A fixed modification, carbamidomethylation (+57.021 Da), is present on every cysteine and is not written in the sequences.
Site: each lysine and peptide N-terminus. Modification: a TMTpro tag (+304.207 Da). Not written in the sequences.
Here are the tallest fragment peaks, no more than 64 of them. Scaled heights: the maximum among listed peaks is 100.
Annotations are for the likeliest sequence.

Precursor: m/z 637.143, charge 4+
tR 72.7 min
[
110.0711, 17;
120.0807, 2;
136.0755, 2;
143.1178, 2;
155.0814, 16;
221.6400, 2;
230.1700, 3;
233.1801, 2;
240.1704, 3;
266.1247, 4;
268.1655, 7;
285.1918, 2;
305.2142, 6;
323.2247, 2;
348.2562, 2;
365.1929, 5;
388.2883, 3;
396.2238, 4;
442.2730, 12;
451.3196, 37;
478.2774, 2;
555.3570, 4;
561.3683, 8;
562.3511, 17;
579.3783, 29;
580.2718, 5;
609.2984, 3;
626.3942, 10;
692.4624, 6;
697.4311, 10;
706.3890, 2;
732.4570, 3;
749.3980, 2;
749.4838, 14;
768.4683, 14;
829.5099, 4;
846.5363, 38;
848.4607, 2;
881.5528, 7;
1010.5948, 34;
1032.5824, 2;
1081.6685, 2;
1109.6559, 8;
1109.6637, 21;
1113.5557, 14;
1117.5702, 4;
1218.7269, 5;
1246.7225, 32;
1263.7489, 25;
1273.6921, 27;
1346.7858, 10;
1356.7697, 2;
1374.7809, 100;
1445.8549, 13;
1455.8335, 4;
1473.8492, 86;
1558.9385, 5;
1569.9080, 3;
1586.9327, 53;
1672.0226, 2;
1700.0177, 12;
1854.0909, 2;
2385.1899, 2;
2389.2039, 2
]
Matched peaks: 110.0711 is immonium H; 155.0814 is internal-PG; 221.6400 is b1++; 266.1247 is internal-HQ; 268.1655 is internal-LPG; 305.2142 is tag ion; 365.1929 is internal-VHQ; 396.2238 is internal-PGLQ; 442.2730 is b1+; 451.3196 is y1+; 478.2774 is internal-HQVL; 555.3570 is b2+; 561.3683 is y2-H2O+; 562.3511 is y2-NH3+; 579.3783 is y2+; 626.3942 is b3+; 692.4624 is y3+; 697.4311 is b4+; 732.4570 is y4-NH3+; 749.4838 is y4+; 768.4683 is b5+; 829.5099 is y5-NH3+; 846.5363 is y5+; 881.5528 is b6+; 1010.5948 is b7+; 1081.6685 is a8+; 1109.6637 is b8+; 1218.7269 is a9+; 1246.7225 is b9+; 1346.7858 is a10+; 1356.7697 is b10-H2O+; 1374.7809 is b10+; 1445.8549 is a11+; 1455.8335 is b11-H2O+; 1473.8492 is b11+; 1558.9385 is a12+; 1569.9080 is b12-NH3+; 1586.9327 is b12+; 1672.0226 is a13+; 1700.0177 is b13+; 1854.0909 is b15+
Likeliest peptide: HIAAALEVHQVLLPGLQK [0.99]
PTMs: only the fixed ones; Monoisotopic mass: 2544.5401 Da; Intensity explained: 85%; Bond coverage: 17 of 17; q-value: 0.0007; Source protein: Fumarate hydratase, mitochondrial (Fh, P14408); Location: 193-210; Species: Rattus norvegicus; Measured neutral mass: 2544.543 Da

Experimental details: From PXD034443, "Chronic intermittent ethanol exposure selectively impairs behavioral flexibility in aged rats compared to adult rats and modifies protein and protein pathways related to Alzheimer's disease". The sample under study is from Rattus norvegicus. The sample: material: hippocampus; time: aged (70 weeks old at start); tmt mix: ethanol gavage and water gavage rats; fraction: 20. Proteins were subjected to digestion with trypsin. Mass spectrometer used: Q Exactive HF.